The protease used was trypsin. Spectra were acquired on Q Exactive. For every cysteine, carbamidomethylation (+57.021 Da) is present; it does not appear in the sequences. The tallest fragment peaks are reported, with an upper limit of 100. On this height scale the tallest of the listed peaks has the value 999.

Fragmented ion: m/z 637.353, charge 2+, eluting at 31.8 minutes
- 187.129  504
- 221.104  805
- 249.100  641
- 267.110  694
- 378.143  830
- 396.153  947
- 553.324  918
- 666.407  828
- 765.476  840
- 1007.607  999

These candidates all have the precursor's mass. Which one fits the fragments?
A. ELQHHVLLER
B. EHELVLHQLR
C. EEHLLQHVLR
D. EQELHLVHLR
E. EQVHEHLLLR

B

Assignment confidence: 0.99
Peak identities:
249.100  b2-H2O
267.110  b2
378.143  b3-H2O
396.153  b3
553.324  y4
666.407  y5
765.476  y6
1007.607  y8